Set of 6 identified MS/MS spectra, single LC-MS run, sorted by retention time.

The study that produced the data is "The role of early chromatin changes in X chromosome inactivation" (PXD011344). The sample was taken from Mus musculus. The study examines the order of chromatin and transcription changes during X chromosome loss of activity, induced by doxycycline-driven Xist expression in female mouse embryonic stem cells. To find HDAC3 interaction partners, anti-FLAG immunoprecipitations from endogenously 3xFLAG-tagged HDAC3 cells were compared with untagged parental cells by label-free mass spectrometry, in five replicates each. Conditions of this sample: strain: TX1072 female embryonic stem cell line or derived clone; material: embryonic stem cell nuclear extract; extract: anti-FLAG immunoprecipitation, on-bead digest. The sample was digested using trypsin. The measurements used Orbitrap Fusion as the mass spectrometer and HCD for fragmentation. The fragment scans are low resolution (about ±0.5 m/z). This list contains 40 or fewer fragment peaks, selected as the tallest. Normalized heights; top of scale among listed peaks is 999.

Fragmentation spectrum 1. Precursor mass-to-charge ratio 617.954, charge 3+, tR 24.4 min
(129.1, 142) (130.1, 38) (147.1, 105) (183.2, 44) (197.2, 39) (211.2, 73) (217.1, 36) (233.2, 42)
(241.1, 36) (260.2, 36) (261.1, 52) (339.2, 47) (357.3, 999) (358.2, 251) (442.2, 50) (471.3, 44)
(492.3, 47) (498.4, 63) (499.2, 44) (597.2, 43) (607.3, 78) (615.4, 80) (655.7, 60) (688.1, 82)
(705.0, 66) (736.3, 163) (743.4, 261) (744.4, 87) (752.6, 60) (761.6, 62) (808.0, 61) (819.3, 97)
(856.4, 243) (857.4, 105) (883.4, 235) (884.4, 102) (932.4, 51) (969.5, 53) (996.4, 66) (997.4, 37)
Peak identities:
y1	147.1
y4	492.3
y5	607.3
y6	736.3
y7	883.4
y7^2	442.2
y8	996.4
b5	615.4
b6	743.4
b7	856.4
b8	969.5
y1-H2O	129.1
y2-NH3	233.2
b6 isotope	744.4
b7 isotope	857.4
y7 isotope	884.4
y8 isotope	997.4
Possible peptides:
* KLEEDQIIM(+15.99)EDQNCK: almost certain, 99%
From protein: Myosin-9 (Myh9, Q8VDD5) | Position in protein: 975-989

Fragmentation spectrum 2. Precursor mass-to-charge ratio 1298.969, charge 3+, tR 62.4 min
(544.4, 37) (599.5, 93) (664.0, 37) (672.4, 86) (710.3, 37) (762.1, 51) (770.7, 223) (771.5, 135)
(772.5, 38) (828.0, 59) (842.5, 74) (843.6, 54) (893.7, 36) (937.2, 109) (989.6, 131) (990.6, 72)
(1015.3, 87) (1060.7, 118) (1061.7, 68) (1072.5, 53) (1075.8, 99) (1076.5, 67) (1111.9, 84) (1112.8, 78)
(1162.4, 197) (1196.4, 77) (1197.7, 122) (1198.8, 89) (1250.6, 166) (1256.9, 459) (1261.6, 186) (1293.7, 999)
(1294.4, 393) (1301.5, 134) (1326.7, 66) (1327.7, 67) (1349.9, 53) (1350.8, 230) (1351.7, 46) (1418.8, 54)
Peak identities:
y4	544.4
y5	672.4
y6	771.5
y7	842.5
y8	989.6
y9	1060.7
y10	1197.7
y10^2	599.5
y11	1326.7
y11^2	664.0
y13^2	770.7
y15^2	893.7
y16^2	937.2
y18^2	1015.3
y31^3	1162.4
b8	710.3
b12	1196.4
b15^2	762.1
b26^2	1349.9
b35^3	1250.6
y6 isotope	772.5
y8 isotope	990.6
y9 isotope	1061.7
y10 isotope	1198.8
y11 isotope	1327.7
Possible peptides:
* GGPAEGQLQENDRVAMVNGVSMDNVEHAFAVQQLRK: highly likely, 90%
From protein: Tight junction protein 1 (Tjp1, P39447) | Position in protein: 62-97

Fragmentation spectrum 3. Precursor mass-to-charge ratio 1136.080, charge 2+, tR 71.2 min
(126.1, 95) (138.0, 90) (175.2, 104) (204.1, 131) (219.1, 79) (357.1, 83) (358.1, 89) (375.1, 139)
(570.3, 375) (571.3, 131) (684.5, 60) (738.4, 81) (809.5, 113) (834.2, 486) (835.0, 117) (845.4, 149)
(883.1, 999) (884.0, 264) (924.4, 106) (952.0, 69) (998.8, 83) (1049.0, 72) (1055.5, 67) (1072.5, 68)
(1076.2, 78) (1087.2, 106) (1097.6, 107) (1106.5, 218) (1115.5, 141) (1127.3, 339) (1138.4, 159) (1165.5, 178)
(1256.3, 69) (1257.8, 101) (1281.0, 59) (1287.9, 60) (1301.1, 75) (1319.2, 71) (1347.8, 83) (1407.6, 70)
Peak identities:
y1	175.2
y6	809.5
y9	1106.5
y12	1347.8
y15^2	845.4
y20^2	1072.5
b8	738.4
b10	924.4
b13	1165.5
b20^2	998.8
b21^2	1049.0
parent-H2O^2	1127.3
Possible peptides:
* AGGPGLERGEAGIPAEFSIWTR: highly likely, 90%
From protein: Filamin-B (Flnb, Q80X90) | Position in protein: 2198-2219

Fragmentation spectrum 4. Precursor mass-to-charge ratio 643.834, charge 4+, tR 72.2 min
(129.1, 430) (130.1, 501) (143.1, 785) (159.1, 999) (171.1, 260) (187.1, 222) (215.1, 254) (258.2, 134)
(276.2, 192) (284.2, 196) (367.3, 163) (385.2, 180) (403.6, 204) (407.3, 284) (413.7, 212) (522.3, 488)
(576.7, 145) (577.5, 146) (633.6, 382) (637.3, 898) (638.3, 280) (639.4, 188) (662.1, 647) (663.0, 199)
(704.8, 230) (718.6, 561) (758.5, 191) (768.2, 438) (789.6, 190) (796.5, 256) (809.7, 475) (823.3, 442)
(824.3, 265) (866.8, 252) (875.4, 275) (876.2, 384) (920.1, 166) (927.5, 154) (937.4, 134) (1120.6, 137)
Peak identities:
y2	276.2
y3	407.3
y4	522.3
y5	637.3
y6	823.3
y7	937.4
b2	171.1
b3	284.2
b4	385.2
b7	789.6
b11^2	633.6
b12^2	662.1
b13^2	718.6
b14^2	768.2
b16^2	875.4
y1-H2O	129.1
y2-H2O	258.2
y9-NH3	1120.6
b4-H2O	367.3
b16-H2O^2	866.8
a2	143.1
b21^3 or b15-H2O^2	809.7
immonium W	159.1
y5 isotope	638.3
y6 isotope	824.3
Possible peptides:
* GILTLKYPIEHGIVTNWDDMEK: almost certain, 99%

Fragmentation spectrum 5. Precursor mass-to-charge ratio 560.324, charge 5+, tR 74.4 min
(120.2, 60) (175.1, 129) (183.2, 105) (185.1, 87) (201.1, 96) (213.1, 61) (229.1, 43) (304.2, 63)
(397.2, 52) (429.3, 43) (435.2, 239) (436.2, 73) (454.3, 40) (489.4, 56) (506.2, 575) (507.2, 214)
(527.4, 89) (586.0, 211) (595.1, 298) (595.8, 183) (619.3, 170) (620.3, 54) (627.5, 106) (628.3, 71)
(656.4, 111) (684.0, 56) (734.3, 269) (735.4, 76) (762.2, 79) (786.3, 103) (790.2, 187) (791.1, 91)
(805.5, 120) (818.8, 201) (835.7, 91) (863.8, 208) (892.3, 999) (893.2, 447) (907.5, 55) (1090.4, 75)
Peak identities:
y1	175.1
y2	304.2
y3	435.2
y4	506.2
y5	619.3
y6	734.3
y7	805.5
b2	213.1
b10^2	586.0
b12^2	684.0
b14^2	790.2
b15^2	863.8
b16^3	595.1
b17^3	627.5
b20^2	1090.4
a2	185.1
a4	454.3
b16^2 or y16^2	892.3
immonium F	120.2
y3 isotope	436.2
y4 isotope	507.2
y5 isotope	620.3
y6 isotope	735.4
Possible peptides:
* VLLREAGFKRPVVLFGPIADIAMER: almost certain, 99%
From protein: Tight junction protein 2 (Tjp2, Q9Z0U1) | Position in protein: 704-728

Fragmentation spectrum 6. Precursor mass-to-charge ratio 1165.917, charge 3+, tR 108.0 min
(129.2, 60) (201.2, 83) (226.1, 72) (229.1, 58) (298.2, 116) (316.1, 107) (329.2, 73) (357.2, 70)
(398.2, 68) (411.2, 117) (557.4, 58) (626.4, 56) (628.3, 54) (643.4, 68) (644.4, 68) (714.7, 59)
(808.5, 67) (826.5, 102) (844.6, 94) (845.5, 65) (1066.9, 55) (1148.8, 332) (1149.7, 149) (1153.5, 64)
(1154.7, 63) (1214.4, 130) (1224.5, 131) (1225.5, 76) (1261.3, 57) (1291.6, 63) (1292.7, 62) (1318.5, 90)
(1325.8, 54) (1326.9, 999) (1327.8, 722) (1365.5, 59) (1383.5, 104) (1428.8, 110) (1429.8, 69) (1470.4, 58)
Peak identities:
y13	1428.8
y21^2	1148.8
y22^2	1214.4
y24^2	1326.9
y25^2	1383.5
y27^2	1470.4
b2	229.1
b3	316.1
b5	557.4
b8	844.6
y1-H2O	129.2
y24-NH3^2	1318.5
b3-H2O	298.2
b4-H2O	411.2
b6-H2O	626.4
b8-H2O	826.5
a2	201.2
y13 isotope	1429.8
Possible peptides:
* DLSLQSSLPQMPMTQMAAHPPVANGVLEYLEK: highly likely, 90%
From protein: Immunoglobulin-like domain-containing receptor 1 (Ildr1, Q8CBR1) | Position in protein: 259-290